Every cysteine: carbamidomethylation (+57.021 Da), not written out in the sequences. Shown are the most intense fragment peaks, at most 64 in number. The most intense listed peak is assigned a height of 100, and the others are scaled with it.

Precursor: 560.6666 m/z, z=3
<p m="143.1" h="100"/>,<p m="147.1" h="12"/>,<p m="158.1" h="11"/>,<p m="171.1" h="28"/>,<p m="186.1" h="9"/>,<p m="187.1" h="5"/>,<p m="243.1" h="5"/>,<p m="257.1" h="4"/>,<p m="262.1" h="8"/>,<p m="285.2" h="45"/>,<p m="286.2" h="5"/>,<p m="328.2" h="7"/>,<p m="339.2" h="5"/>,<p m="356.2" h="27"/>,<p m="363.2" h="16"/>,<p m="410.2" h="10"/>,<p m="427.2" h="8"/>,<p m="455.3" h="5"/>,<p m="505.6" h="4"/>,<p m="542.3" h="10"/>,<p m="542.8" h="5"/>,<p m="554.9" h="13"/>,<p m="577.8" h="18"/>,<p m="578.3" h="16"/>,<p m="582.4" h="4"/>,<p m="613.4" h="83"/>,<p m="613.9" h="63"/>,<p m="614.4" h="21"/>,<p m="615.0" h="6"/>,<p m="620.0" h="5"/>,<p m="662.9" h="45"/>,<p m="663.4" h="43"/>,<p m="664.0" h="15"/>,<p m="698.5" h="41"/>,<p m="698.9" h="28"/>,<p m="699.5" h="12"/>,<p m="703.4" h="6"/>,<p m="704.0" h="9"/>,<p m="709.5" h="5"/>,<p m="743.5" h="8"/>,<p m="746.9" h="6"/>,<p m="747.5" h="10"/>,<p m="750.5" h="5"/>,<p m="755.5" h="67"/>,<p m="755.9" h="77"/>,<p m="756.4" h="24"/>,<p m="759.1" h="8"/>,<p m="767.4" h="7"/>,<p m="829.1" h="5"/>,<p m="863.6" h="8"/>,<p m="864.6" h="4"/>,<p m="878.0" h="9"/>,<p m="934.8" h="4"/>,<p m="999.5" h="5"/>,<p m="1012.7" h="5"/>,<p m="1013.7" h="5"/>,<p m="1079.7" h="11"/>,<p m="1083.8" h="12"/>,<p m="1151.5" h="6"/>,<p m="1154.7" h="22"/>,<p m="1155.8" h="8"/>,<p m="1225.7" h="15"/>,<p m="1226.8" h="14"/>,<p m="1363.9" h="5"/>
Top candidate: GINAVAAAIRPGIITDK, 99%
Error: +3.0 ppm
Bond coverage: 11 of 16
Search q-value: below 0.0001
Protein: DNA-directed RNA polymerase subunit beta (Nmar_0347, A9A459)
Measured neutral mass: 1678.978 Da
Fragment annotation: 143.1: a2 | 147.1: y1 | 171.1: b2 | 257.1: a3 | 262.1: y2 | 285.2: b3 | 328.2: a4 | 339.2: b4-NH3 | 356.2: b4 | 363.2: y3 | 427.2: a5 | 455.3: b5 | 542.3: y10^2 | 554.9: p-H2O^3 | 577.8: y11^2 | 613.4: y12^2 | 662.9: y13^2 | 698.5: y14^2 | 743.5: y7 | 755.9: y15^2 | 767.4: b16^2 | 1012.7: y9 | 1083.8: y10 | 1154.7: y11 | 1155.8: y11 isotope | 1225.7: y12 | 1226.8: y12 isotope

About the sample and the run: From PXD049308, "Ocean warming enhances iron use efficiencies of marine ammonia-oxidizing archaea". Sample origin: Nitrosopumilus maritimus SCM1. Sample conditions: strain: SCM1; material: whole cells; medium: trace metal clean medium with 1 mM ammonia. The proteins were cleaved with trypsin. Mass spectrometer: Orbitrap Fusion. Fragment m/z values are accurate only to about 0.5.